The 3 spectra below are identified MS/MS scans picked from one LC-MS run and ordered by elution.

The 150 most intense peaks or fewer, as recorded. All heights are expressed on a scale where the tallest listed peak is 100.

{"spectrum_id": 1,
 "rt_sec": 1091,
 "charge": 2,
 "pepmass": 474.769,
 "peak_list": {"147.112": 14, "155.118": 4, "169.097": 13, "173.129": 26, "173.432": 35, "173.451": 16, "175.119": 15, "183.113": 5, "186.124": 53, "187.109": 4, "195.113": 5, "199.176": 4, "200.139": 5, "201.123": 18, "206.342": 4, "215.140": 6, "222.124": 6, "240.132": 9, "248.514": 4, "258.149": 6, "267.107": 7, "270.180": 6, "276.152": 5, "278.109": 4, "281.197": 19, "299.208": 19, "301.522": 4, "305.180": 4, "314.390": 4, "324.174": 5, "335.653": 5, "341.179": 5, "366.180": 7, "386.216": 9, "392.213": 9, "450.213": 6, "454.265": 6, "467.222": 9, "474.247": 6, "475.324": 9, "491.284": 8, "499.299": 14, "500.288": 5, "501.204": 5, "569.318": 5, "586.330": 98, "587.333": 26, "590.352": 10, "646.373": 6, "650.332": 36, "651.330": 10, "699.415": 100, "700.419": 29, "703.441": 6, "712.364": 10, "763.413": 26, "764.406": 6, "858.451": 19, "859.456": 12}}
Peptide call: GKLSIQM(ox)R
Assignment confidence: 0.95
Also possible: n/a
Intensity explained: 57%; Cleavages seen: 4 of 7
Fragment matches:
b2-NH3+: 169.10
y1+: 175.12
b2+: 186.12
b3-H2O+: 281.20
b3+: 299.21
y3-CH4SO+: 386.22
y3+: 450.21
y4-CH4SO+: 499.30
y5-CH4SO+: 586.33
y5-CH4SO+ M+1: 587.33
y5+: 650.33
y5+ M+1: 651.33
y6-CH4SO+: 699.42
y6-CH4SO+ M+1: 700.42
y6+: 763.41

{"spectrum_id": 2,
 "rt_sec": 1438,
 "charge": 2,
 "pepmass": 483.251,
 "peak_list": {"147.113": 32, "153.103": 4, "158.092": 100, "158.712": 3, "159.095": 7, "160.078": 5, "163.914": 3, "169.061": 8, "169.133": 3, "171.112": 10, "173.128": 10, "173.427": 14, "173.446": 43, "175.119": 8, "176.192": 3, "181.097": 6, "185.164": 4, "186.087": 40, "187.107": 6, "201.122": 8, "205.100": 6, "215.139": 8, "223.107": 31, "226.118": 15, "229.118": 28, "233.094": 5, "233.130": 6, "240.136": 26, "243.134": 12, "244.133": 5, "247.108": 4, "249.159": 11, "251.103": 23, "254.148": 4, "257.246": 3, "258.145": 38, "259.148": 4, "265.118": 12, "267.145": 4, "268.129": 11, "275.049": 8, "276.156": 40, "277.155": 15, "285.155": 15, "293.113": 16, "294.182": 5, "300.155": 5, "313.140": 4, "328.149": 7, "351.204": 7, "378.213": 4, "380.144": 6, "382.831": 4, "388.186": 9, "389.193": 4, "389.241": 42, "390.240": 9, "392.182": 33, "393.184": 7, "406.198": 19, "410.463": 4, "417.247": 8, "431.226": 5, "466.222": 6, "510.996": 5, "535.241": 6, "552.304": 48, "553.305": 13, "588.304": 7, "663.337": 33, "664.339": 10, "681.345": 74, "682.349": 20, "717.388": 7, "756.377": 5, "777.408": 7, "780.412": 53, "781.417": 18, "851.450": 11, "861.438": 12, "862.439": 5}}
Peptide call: NAVEYLEK
Assignment confidence: 0.99
Also possible: n/a
Intensity explained: 70%; Cleavages seen: 7 of 7
Fragment matches:
y1+: 147.11
a2+: 158.09
a2+ M+1: 159.10
b2-NH3+: 169.06
int. AV: 171.11
b2+: 186.09
int. VE-CO: 201.12
int. LE-CO: 215.14
int. VE: 229.12
int. LE: 243.13
int. YL-CO: 249.16
y2-H2O+: 258.15
y2-H2O+ M+1: 259.15
int. EY-CO: 265.12
b3-H2O+: 267.15
b3-NH3+: 268.13
y2+: 276.16
int. YL: 277.16
b3+: 285.16
int. EY: 293.11
int. AVE: 300.16
int. EYL-H2O: 388.19
y3+: 389.24
y3+ M+1: 390.24
int. VEY: 392.18
int. VEY M+1: 393.18
int. EYL: 406.20
int. EYLE: 535.24
y4+: 552.30
y4+ M+1: 553.31
y5-H2O+: 663.34
y5-H2O+ M+1: 664.34
y5+: 681.35
y5+ M+1: 682.35
y6+: 780.41
y6+ M+1: 781.42
y7+: 851.45

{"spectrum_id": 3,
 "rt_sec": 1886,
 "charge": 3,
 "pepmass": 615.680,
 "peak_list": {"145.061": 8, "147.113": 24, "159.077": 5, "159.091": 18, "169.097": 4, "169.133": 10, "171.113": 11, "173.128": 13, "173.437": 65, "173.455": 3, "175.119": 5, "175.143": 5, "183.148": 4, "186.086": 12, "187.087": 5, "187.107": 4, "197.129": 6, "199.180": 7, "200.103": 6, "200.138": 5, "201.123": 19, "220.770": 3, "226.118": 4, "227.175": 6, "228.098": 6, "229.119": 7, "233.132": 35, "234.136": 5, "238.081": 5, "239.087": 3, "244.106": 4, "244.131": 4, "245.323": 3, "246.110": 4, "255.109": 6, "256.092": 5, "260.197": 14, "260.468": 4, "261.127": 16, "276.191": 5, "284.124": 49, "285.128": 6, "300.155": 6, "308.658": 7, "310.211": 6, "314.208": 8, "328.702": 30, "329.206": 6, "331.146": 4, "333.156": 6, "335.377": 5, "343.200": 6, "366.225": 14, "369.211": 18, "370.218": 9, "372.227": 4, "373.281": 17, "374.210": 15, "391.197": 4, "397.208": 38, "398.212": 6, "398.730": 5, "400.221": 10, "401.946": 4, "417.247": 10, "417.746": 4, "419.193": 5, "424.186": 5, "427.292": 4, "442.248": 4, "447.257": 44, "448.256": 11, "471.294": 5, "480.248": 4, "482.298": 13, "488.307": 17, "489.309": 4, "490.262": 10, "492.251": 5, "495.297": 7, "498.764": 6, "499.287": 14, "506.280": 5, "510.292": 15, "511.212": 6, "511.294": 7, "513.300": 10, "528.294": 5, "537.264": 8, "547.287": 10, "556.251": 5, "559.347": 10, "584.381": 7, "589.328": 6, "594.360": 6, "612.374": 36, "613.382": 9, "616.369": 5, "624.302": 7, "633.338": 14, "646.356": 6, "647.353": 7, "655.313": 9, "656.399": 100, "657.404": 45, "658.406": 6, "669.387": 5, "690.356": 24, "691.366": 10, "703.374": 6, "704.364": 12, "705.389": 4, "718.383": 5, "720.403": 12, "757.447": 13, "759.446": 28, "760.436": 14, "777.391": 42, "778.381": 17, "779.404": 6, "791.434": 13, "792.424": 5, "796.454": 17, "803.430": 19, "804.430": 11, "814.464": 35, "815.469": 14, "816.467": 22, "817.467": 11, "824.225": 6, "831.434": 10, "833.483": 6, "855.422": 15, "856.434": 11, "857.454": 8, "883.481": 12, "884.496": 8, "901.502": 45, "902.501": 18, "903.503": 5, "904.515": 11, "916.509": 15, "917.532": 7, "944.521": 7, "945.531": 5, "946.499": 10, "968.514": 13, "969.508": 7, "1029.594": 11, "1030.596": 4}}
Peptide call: IGVKDVFGQSGTPADLLK
Assignment confidence: 0.90
Also possible: n/a
Intensity explained: 44%; Cleavages seen: 14 of 17
Fragment matches:
y1+: 147.11
b2+: 171.11
int. SGT-H2O: 228.10
int. SGT: 246.11
y2+: 260.20
int. PAD: 284.12
int. PAD M+1: 285.13
int. ADL: 300.16
y6++: 328.70
y6++ M+1: 329.21
int. FGQ: 333.16
int. VKD: 343.20
y3+: 373.28
int. PADL: 397.21
int. PADL M+1: 398.21
y8-H2O++: 398.73
b8-NH3++: 400.22
int. DVFG: 419.19
y9-H2O++: 442.25
y4+: 488.31
y4+ M+1: 489.31
b5-H2O+: 495.30
y10-H2O++: 506.28
int. PADLL: 510.29
int. PADLL M+1: 511.29
b5+: 513.30
y5+: 559.35
a6+: 584.38
b6-H2O+: 594.36
b6+: 612.37
b6+ M+1: 613.38
y6+: 656.40
y6+ M+1: 657.40
y6+ M+2: 658.41
y7+: 757.45
b7+: 759.45
y8-H2O+: 796.45
y8+: 814.46
y8+ M+1: 815.47
b8+: 816.47
b8+ M+1: 817.47
y17-H2O++: 857.45
y9-H2O+: 883.48
y9+: 901.50
y9+ M+1: 902.50
y9+ M+2: 903.50
b9+: 944.52
b9+ M+1: 945.53

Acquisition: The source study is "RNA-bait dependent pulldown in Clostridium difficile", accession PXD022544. organism=Clostridioides difficile 630. RNA-binding proteins of Clostridium difficile strain 630 were captured from cell lysate with biotinylated bait RNAs on streptavidin beads and identified by mass spectrometry. Bait RNAs coupled to adaptor-biotin streptavidin Dynabeads M-270; lysate applied, washed, eluted with LDS sample buffer; LC-MS/MS on Orbitrap Fusion. The sample: strain: 630; material: cell lysate; extract: RNA-bait pull-down eluate (streptavidin beads). Protease used: trypsin. Fragmentation: HCD; instrument: Orbitrap Fusion.